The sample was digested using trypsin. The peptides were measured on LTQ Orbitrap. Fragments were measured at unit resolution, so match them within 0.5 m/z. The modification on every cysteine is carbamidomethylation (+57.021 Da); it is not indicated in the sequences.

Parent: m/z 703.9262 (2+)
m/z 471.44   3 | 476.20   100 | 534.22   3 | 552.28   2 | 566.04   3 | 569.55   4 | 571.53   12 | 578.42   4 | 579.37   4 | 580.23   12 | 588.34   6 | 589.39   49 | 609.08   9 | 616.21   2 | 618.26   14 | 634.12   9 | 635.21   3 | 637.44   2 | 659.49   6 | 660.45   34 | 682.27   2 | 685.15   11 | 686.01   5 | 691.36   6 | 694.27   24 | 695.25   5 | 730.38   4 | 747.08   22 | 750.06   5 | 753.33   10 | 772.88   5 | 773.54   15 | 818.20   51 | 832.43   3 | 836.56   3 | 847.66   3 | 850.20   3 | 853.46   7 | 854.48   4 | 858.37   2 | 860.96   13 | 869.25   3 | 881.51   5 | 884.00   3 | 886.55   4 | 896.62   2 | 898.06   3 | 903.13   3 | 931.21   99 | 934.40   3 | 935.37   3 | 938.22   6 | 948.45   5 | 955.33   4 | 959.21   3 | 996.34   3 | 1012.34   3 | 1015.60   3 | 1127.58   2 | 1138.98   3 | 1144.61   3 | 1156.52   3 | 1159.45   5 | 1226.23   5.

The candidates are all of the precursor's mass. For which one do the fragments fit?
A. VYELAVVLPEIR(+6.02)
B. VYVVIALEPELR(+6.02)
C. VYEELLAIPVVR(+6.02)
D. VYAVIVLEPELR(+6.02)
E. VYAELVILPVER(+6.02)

C; VYEELLAIPVVR(+6.02).

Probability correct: 99%
Ion assignments: y4 = 476.20 | b8 = 931.21 | b7 = 818.20 | y5 = 589.39 | y6 = 660.45 | b6 = 747.08 | y7 = 773.54 | b5 = 634.12 | y8 = 886.55 | y9 = 1015.60 | b5 isotope = 635.21 | y10 = 1144.61 | b5-H2O = 616.21